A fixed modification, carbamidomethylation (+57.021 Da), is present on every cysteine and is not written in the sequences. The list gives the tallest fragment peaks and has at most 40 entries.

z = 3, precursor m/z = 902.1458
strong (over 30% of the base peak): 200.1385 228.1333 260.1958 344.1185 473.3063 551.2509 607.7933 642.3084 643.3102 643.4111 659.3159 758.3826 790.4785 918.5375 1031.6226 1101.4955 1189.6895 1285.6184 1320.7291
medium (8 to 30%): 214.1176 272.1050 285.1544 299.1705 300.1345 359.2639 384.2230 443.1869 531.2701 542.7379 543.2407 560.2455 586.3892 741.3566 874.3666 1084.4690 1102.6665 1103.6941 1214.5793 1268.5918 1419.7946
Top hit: NIANM[+15.9949]VVNNDLAVMSAIQFGINVLK
ID confidence: 99%
Mass error: +2.5 ppm
Intensity explained: 79%
Bond coverage: 19 of 24
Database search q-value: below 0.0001
Observed mass: 2703.416 Da
Order not fixed by the main ion series: N1-I2, N4-M5, N8-D10, L24-K25
Explained peaks:
| m/z | ion |
|---|---|
| 260.1958 | y2 |
| 359.2639 | y3 |
| 473.3063 | y4 |
| 586.3892 | y5 |
| 643.4111 | y6 |
| 790.4785 | y7 |
| 918.5375 | y8 |
| 1031.6226 | y9 |
| 1102.6665 | y10 |
| 1189.6895 | y11 |
| 1320.7291 | y12 |
| 1419.7946 | y13 |
| 228.1333 | b2 |
| 299.1705 | b3 |
| 560.2455 | b5 |
| 659.3159 | b6 |
| 758.3826 | b7 |
| 1101.4955 | b10 |
| 1214.5793 | b11 |
| 1285.6184 | b12 |
| 741.3566 | b7-NH3 |
| 1084.4690 | b10-NH3 |
| 1268.5918 | b12-NH3 |
| 200.1385 | a2 |
| 214.1176 | int. VN |
| 285.1544 | int. GIN |
| 344.1185 | int. NND |
| 384.2230 | int. GINV |
| 443.1869 | int. VNND |

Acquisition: Organism of origin: Phaeodactylum tricornutum. Sample details: material: cells. Proteins were digested with trypsin. The experiment used Q Exactive Plus as its mass spectrometer.